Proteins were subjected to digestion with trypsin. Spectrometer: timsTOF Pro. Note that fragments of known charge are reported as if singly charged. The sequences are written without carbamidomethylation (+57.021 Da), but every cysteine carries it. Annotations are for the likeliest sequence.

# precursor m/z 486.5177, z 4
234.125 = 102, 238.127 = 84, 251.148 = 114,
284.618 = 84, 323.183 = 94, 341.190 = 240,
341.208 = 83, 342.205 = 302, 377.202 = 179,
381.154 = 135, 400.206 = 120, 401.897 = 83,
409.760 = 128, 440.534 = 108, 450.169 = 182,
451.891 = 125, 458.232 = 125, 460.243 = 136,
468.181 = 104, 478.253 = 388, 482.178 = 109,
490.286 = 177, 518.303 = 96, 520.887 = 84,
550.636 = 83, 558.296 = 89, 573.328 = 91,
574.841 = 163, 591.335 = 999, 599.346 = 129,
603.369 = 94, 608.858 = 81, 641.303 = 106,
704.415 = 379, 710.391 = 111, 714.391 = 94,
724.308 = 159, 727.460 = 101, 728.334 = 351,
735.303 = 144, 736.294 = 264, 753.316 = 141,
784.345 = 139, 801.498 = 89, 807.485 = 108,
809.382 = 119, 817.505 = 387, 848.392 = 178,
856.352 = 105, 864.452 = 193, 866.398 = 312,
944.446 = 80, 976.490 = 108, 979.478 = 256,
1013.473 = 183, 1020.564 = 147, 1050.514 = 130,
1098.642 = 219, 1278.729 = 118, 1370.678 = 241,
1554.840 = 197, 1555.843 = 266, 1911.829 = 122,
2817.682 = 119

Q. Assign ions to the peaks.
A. y3 341.19, y4 478.25, y5 591.34, y6 704.42, y7 817.51, y14 1554.84, b5 641.30, b6 728.33, b9 1013.47, y3-H2O 323.18, y4-H2O 460.24, y10-H2O 1098.64, b7-H2O 809.38, internal QHD 381.15, internal QHDS 468.18, y14 13C 1555.84

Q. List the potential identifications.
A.
1) FIQHDSVEGILIIHHGK 99%

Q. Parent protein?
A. SHC SH2 domain-binding protein 1 (Shcbp1, Q9Z179), residues 438 to 454.

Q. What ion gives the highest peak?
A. It is y5 at m/z 591.335: the last 5 residues (IHHGK), charge 1+.